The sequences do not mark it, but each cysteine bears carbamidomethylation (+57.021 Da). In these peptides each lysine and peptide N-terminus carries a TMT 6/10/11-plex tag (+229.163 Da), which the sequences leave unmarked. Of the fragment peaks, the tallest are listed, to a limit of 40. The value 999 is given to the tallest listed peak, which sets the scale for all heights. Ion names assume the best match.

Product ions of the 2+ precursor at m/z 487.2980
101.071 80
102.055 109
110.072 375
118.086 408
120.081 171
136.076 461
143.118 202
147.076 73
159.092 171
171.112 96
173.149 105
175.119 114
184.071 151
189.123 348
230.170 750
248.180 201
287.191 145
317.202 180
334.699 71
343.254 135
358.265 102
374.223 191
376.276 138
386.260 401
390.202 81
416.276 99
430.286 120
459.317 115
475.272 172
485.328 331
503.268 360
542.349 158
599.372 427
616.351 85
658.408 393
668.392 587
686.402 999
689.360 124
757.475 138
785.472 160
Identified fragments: {"y1 +V": 118.086, "y2 +A": 189.123, "b1 +G": 287.191, "b2 +V": 386.260, "b3 +V": 485.328, "b4 +G": 542.349, "b5 +G": 599.372, "b6 +S": 686.402, "b7 +V": 785.472, "y2-H2O": 171.112, "b6-H2O": 668.392, "a2": 358.265, "a6": 658.408, "a7": 757.475, "whole tag": 230.170}
Top hit: GVVGGSVAV
Match confidence: almost certain, 99%
Intensity explained: 57%
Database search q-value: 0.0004
Observed mass: 972.581 Da
Cleavage: one end was not made by the enzyme
Order not fixed by the main ion series: none

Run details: The sample was sourced from Equus caballus. Conditions of this sample: material: saliva; mixed conditions: acute abdominal disease and healthy horses with pooled internal standard. Protease used: trypsin. MS instrument: Q Exactive Plus.